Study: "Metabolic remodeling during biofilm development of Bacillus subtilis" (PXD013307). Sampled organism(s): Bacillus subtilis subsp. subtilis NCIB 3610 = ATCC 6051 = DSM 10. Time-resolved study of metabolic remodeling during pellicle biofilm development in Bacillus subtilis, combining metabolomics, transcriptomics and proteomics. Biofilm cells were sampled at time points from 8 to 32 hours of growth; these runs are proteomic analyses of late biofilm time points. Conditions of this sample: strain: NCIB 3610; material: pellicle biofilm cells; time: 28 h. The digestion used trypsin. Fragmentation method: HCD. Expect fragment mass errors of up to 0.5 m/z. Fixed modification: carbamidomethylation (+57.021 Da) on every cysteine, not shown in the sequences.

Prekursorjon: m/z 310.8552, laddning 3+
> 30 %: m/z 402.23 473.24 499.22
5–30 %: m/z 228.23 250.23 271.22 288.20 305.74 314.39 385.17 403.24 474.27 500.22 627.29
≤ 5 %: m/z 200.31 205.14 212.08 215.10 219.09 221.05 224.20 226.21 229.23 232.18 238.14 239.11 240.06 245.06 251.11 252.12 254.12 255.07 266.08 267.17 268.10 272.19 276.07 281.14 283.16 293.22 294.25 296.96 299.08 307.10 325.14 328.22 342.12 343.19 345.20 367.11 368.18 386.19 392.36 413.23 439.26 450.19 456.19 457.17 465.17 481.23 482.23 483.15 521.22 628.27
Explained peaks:
y2: 232.18
y3: 345.20
y4: 402.23
y5: 499.22
y5^2: 250.23
y6: 627.29
y6^2: 314.39
y8^2: 392.36
y4-NH3: 385.17
y4-NH3+i: 386.19
y4+i: 403.24
y5+i: 500.22
y6+i: 628.27
Putative IDs:
- FGVKPGLGR | 0.99
Formula: C43H71N13O10 | Calculated mass: 929.5447 Da | Matched intensity: 53% | Bond coverage: 6 of 8 | Protein: Dihydrofolate synthase/folylpolyglutamate synthase (folC, Q05865) | Measured neutral mass: 929.544 Da | Order taken from the database: G2-V3, G8-R9